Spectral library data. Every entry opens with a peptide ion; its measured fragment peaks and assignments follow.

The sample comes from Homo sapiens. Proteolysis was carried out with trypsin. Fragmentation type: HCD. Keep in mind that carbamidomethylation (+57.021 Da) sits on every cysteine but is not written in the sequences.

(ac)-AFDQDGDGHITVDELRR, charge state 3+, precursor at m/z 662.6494
<peaks>
  162.091|0.076
  175.119|0.172 y1
  177.112|0.073
  186.087|0.150
  187.123|0.080
  208.071|0.074
  215.118|0.229
  215.139|0.117 IT internal
  216.098|0.252 DQ-CO internal
  233.128|0.597 a2
  243.112|0.158 b2-H2O
  243.133|0.094 EL internal
  244.092|0.068 DQ internal
  248.190|0.069
  253.085|0.071
  261.123|0.134 b2
  263.102|0.085 FD internal
  283.140|0.066
  300.137|0.066
  307.174|0.087
  315.167|0.119
  376.150|0.100 b3
  418.259|0.064
  476.283|0.140
  531.928|0.127
  532.260|0.142
  573.347|0.135 y4
  574.287|0.103
  598.330|0.633 y10++
  613.340|0.072
  624.277|0.130
  655.844|0.081 y11++
  656.980|0.067
  657.997|0.075
  684.354|0.495 y12++
  714.387|0.197
  731.413|0.224
  731.913|0.319
  741.371|0.110
  741.869|0.465 y13++
  753.323|0.086
  765.424|0.117
  765.926|0.123
  797.386|0.314 y14-NH3++
  805.898|0.294 y14++
  819.444|0.083
  824.401|0.065
  827.471|0.124
  842.440|0.146
  846.396|0.085
  849.413|0.078
  852.396|0.064
  853.396|0.073
  854.409|0.137 y15-H2O++
  855.403|0.146
  861.427|0.094
  863.413|1.000 y15++
  913.478|0.156
  937.445|0.088
  940.560|0.164
  1012.548|0.146
  1039.631|0.069
  1081.454|0.197
  1111.613|0.138
</peaks>
Conf.: 99%